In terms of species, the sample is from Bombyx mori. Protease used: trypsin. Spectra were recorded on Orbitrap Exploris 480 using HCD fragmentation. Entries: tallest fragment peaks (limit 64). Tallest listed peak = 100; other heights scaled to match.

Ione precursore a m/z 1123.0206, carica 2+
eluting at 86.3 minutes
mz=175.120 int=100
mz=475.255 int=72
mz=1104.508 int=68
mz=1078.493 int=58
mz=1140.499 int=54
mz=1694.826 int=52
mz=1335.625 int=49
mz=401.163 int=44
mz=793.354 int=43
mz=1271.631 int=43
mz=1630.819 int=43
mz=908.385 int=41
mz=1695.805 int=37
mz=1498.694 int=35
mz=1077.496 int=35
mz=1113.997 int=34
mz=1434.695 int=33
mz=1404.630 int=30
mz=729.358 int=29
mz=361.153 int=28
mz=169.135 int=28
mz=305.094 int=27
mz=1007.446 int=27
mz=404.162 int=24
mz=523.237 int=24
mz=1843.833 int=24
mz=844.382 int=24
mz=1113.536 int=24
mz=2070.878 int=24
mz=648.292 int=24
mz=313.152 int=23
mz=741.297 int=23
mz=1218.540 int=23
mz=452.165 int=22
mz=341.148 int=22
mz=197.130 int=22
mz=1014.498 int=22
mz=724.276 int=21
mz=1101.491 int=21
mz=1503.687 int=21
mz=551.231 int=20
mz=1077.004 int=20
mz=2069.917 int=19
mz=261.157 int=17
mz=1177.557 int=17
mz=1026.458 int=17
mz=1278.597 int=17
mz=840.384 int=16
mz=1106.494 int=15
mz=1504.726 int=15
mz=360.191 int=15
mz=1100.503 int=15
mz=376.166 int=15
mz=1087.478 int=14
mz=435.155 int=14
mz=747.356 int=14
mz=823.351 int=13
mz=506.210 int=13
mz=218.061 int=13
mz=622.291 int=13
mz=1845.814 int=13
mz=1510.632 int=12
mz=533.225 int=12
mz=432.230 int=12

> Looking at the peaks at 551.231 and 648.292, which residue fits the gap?
The residue matching the gap of 97.061 is proline (P), residue mass 97.053.

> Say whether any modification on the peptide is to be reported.
Modified: yes (carbamidomethylation on C4 and oxidation on M17).

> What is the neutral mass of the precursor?
A neutral mass of 2244.027 Da follows from (m/z − 1.00728) × 2.

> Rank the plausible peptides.
VSGC(cam)FPVYGTVAVDGNM(ox)PSSGK (prob. 99%)

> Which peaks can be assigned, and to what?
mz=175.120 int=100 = n/a
mz=475.255 int=72 = y5
mz=1104.508 int=68 = n/a
mz=1078.493 int=58 = y11
mz=1140.499 int=54 = n/a
mz=1694.826 int=52 = y17
mz=1335.625 int=49 = y14
mz=401.163 int=44 = n/a
mz=793.354 int=43 = y8
mz=1271.631 int=43 = y14-CH4SO
mz=1630.819 int=43 = y17-CH4SO
mz=908.385 int=41 = y9
mz=1695.805 int=37 = n/a
mz=1498.694 int=35 = y15
mz=1077.496 int=35 = n/a
mz=1113.997 int=34 = n/a
mz=1434.695 int=33 = b14-H2O
mz=1404.630 int=30 = n/a
mz=729.358 int=29 = y8-CH4SO
mz=361.153 int=28 = n/a
mz=169.135 int=28 = n/a
mz=305.094 int=27 = SGC(cam) internal
mz=1007.446 int=27 = y10
mz=404.162 int=24 = b4
mz=523.237 int=24 = a5
mz=1843.833 int=24 = n/a
mz=844.382 int=24 = y9-CH4SO
mz=1113.536 int=24 = n/a
mz=2070.878 int=24 = n/a
mz=648.292 int=24 = b6
mz=313.152 int=23 = n/a
mz=741.297 int=23 = n/a
mz=1218.540 int=23 = n/a
mz=452.165 int=22 = SGC(cam)F internal
mz=341.148 int=22 = n/a
mz=197.130 int=22 = n/a
mz=1014.498 int=22 = y11-CH4SO
mz=724.276 int=21 = n/a
mz=1101.491 int=21 = n/a
mz=1503.687 int=21 = n/a
mz=551.231 int=20 = b5
mz=1077.004 int=20 = n/a
mz=2069.917 int=19 = n/a
mz=261.157 int=17 = n/a
mz=1177.557 int=17 = y12
mz=1026.458 int=17 = n/a
mz=1278.597 int=17 = y13
mz=840.384 int=16 = n/a
mz=1106.494 int=15 = n/a
mz=1504.726 int=15 = n/a
mz=360.191 int=15 = y4-H2O
mz=1100.503 int=15 = n/a
mz=376.166 int=15 = a4
mz=1087.478 int=14 = n/a
mz=435.155 int=14 = n/a
mz=747.356 int=14 = b7
mz=823.351 int=13 = n/a
mz=506.210 int=13 = n/a
mz=218.061 int=13 = n/a
mz=622.291 int=13 = y6
mz=1845.814 int=13 = n/a
mz=1510.632 int=12 = n/a
mz=533.225 int=12 = b5-H2O
mz=432.230 int=12 = n/a